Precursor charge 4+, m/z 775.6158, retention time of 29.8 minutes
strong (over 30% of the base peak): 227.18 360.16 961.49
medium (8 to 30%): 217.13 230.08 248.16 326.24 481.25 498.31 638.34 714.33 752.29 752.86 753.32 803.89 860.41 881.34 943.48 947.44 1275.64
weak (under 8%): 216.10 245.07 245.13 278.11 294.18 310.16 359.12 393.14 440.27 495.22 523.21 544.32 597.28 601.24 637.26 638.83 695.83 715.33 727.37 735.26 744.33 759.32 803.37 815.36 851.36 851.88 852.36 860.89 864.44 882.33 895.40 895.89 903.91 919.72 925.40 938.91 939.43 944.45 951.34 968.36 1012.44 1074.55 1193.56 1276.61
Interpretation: LIVPFDYNDESSNTNDSNIPHNDHITK (very strong)
Mods: none
Precursor mass error: +4.0 ppm
Matched intensity: 75%
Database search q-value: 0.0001
Observed mass: 3098.434 Da
Order not fixed by the main ion series: P4-E10, S17-N18, N22-D23, H24-I25, T26-K27
Peak labels:
216.10	NT internal
217.13	PF-CO internal
227.18	b2
230.08	ND internal
245.07	DE internal
245.13	PF internal
248.16	y2
278.11	YN internal
326.24	b3
359.12	NDE internal
360.16	PFD internal
393.14	DYN internal
481.25	y8++
498.31	y4
637.26	PFDYN internal
638.34	y11++
695.83	y12++
714.33	PHNDHI internal
727.37	y6
744.33	y13-NH3++
752.29	PFDYND internal
752.86	y13++
803.37	y14++
851.88	y15-NH3++
860.41	y15++
864.44	y7
895.40	y16-NH3++
903.91	y16++
925.40	y24+++
938.91	y17-NH3++
943.48	y8-H2O
944.45	y8-NH3
947.44	y17++
961.49	y8
1074.55	y9
1275.64	y11

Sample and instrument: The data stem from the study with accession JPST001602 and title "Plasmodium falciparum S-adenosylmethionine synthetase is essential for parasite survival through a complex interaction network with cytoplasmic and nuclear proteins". Experimental condition: organism: Plasmodium falciparum; strain: NF54; extract: streptavidin pull-down of biotinylated proteins; method: nanoLC-MS/MS Orbitrap Exploris 480 DDA positive mode. Proteins were digested with trypsin. Fragmentation: HCD.